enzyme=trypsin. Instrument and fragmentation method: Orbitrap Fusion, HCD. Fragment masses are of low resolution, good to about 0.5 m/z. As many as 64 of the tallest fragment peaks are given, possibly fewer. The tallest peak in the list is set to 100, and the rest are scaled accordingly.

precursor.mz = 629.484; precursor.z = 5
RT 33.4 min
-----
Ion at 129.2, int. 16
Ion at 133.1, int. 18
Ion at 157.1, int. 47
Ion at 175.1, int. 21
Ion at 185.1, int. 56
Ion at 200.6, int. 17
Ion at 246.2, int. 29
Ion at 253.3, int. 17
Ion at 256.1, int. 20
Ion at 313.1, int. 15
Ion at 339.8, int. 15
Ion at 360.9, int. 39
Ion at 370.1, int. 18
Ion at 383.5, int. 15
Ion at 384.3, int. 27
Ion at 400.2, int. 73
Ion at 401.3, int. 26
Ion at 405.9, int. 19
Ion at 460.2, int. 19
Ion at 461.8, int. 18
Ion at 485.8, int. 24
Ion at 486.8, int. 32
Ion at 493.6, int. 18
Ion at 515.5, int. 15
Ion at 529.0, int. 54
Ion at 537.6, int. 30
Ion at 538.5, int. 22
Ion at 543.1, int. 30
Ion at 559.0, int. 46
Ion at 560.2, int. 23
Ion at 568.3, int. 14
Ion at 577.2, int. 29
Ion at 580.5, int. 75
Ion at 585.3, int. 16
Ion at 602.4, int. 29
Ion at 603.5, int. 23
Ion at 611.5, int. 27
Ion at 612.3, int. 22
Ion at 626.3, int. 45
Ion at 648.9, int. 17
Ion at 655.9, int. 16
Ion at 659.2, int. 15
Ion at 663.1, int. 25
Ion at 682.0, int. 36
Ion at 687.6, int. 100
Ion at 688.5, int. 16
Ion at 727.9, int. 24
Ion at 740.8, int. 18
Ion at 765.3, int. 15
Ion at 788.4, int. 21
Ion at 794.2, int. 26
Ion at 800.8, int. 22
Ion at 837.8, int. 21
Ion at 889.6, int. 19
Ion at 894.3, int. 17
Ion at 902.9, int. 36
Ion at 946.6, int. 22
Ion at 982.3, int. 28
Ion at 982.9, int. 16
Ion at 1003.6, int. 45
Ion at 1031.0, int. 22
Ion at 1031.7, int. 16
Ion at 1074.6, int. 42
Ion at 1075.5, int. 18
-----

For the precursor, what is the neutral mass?
Taking the proton mass 1.00728 off the m/z and then multiplying by 5 gives 3142.384 Da.

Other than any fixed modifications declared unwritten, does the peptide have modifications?
Yes. To be listed: carbamidomethylation on C9.

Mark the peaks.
[(687.6, "y18^3+"), (400.2, "y3"), (157.1, "y1-H2O"), (559.0, "y14^3+"), (1074.6, "y9"), (902.9, "y15^2+"), (543.1, "b9^2+"), (982.3, "y17^2+"), (384.3, "b3"), (401.3, "y3 13C"), (175.1, "y1"), (1075.5, "y9 13C"), (659.2, "y11^2+"), (383.5, "y6^2+ or y3-NH3"), (515.5, "y4"), (765.3, "y6"), (568.3, "b5")]

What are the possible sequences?
MDHLAKDIC(+57.02)PSAMGYHNQGHDSYDPKR (0.99)

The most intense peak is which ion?
The peak at m/z 687.6 is the ion y18^3+, which here means the last 18 residues (PSAMGYHNQGHDSYDPKR), charge 3+.

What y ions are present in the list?
y1, y3, y4, y6, y9, y11, y14, y15, y17 and y18.